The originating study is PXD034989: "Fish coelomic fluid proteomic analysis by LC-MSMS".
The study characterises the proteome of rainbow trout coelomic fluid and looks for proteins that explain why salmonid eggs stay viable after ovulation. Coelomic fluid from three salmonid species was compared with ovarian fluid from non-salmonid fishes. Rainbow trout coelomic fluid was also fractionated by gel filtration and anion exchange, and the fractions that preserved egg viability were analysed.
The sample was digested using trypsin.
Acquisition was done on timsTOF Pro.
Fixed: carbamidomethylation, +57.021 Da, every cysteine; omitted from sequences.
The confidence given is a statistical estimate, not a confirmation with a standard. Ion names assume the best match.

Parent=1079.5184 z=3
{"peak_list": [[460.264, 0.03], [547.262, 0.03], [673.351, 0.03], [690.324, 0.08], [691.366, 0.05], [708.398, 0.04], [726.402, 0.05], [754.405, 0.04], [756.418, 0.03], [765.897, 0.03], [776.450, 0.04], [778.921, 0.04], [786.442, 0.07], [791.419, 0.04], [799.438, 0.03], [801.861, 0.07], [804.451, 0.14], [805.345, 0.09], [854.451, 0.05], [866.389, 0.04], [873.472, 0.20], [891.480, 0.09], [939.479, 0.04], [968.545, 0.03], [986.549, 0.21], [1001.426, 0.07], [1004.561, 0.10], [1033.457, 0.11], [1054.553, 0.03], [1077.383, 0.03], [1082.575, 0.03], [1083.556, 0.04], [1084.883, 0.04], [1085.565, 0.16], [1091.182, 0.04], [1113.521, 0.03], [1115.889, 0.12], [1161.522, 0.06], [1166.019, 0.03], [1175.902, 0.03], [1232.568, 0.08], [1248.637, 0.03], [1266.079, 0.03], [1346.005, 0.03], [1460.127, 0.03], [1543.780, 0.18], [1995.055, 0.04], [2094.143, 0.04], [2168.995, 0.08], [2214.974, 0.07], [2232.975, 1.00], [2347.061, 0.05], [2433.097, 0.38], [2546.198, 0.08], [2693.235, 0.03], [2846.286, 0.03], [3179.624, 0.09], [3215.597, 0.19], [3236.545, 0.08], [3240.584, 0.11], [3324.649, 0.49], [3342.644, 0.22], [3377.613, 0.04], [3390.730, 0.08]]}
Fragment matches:
y3	460.264
b6-H2O	673.351
y5	690.324
b6	691.366
a7	776.450
b7-H2O	786.442
y13++	801.861
b7	804.451
y6	805.345
y14++	866.389
b8-H2O	873.472
b8	891.480
b9-H2O	986.549
b9	1004.561
y8	1033.457
y9	1161.522
y10	1232.568
b11	1248.637
y19-CH4SO	2168.995
y19-H2O	2214.974
y19	2232.975
y21	2433.097
y22	2546.198
y23	2693.235
p	3236.545
Assignment: LTLSEFISLPM(ox)GTVENQQAQDIDDDWVR, 99%
Elemental formula: C140H218N36O50S | Calculated monoisotopic mass: 3235.5343 Da | Explained intensity: 55% | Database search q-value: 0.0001 | Measured neutral mass: 3235.533 Da